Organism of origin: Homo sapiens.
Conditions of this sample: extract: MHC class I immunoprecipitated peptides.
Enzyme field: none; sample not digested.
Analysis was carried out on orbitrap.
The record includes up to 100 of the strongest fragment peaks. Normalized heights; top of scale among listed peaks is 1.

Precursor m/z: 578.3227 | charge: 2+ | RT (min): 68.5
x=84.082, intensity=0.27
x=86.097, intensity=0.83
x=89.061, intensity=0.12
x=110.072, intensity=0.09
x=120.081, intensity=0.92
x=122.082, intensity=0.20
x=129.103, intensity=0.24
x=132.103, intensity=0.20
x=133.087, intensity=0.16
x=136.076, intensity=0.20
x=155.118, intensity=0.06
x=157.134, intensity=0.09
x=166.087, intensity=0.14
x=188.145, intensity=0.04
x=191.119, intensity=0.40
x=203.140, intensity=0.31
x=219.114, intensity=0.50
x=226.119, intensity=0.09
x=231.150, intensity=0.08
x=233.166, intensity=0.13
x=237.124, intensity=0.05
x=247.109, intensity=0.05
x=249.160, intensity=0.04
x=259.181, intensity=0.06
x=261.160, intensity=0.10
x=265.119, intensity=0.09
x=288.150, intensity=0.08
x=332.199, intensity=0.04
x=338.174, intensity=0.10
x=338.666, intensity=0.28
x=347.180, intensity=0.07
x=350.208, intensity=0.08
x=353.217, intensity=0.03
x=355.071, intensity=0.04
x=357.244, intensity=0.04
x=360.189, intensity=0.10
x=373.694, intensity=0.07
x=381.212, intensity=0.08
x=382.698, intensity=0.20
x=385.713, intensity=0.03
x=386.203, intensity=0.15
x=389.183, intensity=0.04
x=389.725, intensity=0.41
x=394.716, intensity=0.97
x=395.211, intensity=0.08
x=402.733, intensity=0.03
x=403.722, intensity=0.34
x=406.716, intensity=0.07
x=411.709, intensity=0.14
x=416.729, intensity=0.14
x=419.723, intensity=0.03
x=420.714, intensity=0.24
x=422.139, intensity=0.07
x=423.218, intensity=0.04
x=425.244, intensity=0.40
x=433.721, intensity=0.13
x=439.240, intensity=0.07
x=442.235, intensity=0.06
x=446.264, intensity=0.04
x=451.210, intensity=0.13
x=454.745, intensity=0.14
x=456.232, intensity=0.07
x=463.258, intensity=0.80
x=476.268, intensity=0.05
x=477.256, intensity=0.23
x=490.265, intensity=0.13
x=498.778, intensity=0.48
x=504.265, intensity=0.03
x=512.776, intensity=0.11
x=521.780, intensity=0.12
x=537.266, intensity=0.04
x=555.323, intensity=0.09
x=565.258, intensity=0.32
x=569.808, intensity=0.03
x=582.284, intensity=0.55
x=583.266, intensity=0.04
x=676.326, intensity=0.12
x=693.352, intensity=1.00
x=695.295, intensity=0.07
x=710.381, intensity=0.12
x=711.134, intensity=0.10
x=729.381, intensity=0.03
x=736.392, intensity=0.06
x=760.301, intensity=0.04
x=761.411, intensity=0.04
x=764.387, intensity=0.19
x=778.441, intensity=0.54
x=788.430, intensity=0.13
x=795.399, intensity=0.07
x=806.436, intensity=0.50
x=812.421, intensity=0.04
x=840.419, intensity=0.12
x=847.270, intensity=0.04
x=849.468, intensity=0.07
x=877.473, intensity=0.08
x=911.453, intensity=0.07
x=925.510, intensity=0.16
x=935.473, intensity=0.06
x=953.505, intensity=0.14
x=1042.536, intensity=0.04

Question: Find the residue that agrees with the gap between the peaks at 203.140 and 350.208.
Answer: Gap: 147.068 | Match: phenylalanine (F) | Residue mass: 147.068

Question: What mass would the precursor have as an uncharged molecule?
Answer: It is 1154.631 Da, since (m/z − 1.00728) × 2 gives that value.

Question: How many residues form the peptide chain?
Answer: 9 residues.

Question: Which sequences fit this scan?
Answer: RMYNKIFAI
Confidence: confident

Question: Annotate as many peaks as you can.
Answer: 132.103 -> y1, 203.140 -> y2, 350.208 -> y3, 353.217 -> y6^2, 288.150 -> b2, 451.210 -> b3, 565.258 -> b4, 693.352 -> b5, 347.180 -> b5^2, 806.436 -> b6, 403.722 -> b6^2, 953.505 -> b7, 477.256 -> b7^2, 512.776 -> b8^2, 332.199 -> y3-H2O, 676.326 -> b5-NH3, 338.174 -> b5-H2O^2, 338.666 -> b5-NH3^2, 788.430 -> b6-H2O, 394.716 -> b6-H2O^2, 395.211 -> b6-NH3^2, 504.265 -> b8-NH3^2, 423.218 -> a3, 537.266 -> a4, 778.441 -> a6, 925.510 -> a7, 569.808 -> precursor-NH3^2, 191.119 -> int(FA-CO), 219.114 -> int(FA), 233.166 -> int(IF-CO), 261.160 -> int(IF), 84.082 -> immonium K-NH3, 86.097 -> immonium L/I, 120.081 -> immonium F, 136.076 -> immonium Y

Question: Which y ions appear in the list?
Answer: y1, y2, y3 and y6.